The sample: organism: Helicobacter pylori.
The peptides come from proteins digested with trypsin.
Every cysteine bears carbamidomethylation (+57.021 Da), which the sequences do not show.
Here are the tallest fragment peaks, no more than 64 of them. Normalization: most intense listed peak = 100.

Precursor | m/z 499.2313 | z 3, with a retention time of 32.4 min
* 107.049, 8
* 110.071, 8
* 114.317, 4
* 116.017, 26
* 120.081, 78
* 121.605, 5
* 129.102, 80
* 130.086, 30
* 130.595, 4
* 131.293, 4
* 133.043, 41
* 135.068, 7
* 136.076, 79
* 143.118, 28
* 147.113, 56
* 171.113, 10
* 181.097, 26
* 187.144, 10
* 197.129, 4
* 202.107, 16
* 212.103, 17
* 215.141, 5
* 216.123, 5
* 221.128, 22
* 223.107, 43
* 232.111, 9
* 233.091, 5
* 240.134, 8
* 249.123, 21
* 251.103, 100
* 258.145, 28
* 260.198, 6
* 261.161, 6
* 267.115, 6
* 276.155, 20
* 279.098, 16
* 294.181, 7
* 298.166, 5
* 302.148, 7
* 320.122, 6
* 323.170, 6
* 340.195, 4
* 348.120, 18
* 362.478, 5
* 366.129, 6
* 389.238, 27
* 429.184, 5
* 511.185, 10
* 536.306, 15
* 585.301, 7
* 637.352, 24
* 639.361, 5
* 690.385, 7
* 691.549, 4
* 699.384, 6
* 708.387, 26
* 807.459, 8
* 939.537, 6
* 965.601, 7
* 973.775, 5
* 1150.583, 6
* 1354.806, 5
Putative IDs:
- DYSYCVATFLEK [firm]
PTMs: only the fixed ones | Calculated monoisotopic mass: 1494.6701 Da | Share of listed intensity explained: 70% | Cleavages seen: 9 of 11 | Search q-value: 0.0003 | Stretches of unproven order: D1-Y2, Y4-C5
Ions assigned: 251.103 a2; 129.102 y1-H2O; 136.076 imm(Y); 120.081 imm(F); 147.113 y1; 133.043 imm(C(cam)); 130.086 y1-NH3; 143.118 int. VA-CO; 258.145 y2-H2O; 389.238 y3; 708.387 y6; 637.352 y5; 221.128 int. TF-CO; 249.123 int. TF; 276.155 y2; 348.120 b3-H2O; 279.098 b2; 536.306 y4; 171.113 int. VA; 511.185 b4-H2O; 807.459 y7; 690.385 y6-H2O; 366.129 b3; 261.161 int. FL